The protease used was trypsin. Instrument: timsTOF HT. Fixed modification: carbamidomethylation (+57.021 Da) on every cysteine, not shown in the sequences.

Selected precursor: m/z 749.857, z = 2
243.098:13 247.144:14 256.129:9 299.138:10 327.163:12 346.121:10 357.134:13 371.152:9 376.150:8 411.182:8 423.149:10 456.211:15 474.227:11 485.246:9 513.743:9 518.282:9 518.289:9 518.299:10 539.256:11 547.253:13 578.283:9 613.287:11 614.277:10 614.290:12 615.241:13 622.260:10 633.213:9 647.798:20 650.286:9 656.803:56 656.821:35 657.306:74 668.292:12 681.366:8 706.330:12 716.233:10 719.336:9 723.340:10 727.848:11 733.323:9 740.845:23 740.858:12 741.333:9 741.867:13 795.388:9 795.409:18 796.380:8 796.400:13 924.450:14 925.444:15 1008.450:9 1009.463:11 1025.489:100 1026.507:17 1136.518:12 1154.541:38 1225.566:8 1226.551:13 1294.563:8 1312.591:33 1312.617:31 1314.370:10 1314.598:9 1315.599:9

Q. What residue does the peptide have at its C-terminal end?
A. That is lysine (K).

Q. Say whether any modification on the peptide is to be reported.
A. No, none.

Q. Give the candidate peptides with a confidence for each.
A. SVSAETENYNEKK (prob. 0.99)

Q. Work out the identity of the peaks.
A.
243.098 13 ?
247.144 14 ?
256.129 9 b3-H2O
299.138 10 ?
327.163 12 b4-H2O
346.121 10 ?
357.134 13 ?
371.152 9 ?
376.150 8 ?
411.182 8 ?
423.149 10 ?
456.211 15 b5-H2O
474.227 11 b5
485.246 9 ?
513.743 9 ?
518.282 9 ?
518.289 9 y4
518.299 10 ?
539.256 11 ?
547.253 13 ?
578.283 9 ?
613.287 11 y10^2
614.277 10 ?
614.290 12 ?
615.241 13 ?
622.260 10 ?
633.213 9 ?
647.798 20 y11-H2O^2
650.286 9 ?
656.803 56 y11^2
656.821 35 ?
657.306 74 y11^2 13C
668.292 12 b12-NH3^2
681.366 8 y5
706.330 12 y12^2
716.233 10 ?
719.336 9 ?
723.340 10 ?
727.848 11 ?
733.323 9 ?
740.845 23 parent-H2O^2
740.858 12 ?
741.333 9 parent-NH3^2
741.867 13 ?
795.388 9 ?
795.409 18 y6
796.380 8 ?
796.400 13 ?
924.450 14 y7
925.444 15 ?
1008.450 9 y8-NH3
1009.463 11 ?
1025.489 100 y8
1026.507 17 ?
1136.518 12 y9-H2O
1154.541 38 y9
1225.566 8 y10
1226.551 13 ?
1294.563 8 ?
1312.591 33 y11
1312.617 31 ?
1314.370 10 ?
1314.598 9 ?
1315.599 9 ?

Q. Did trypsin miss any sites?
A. The enzyme failed to cut after K12, giving a count of 1.

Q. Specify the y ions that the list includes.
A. y4, y5, y6, y7, y8, y9, y10, y11 and y12.

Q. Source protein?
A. Small ribosomal subunit protein uS2 (rps2, A0ABY6I038), residues 234 to 246.

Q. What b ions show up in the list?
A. b5.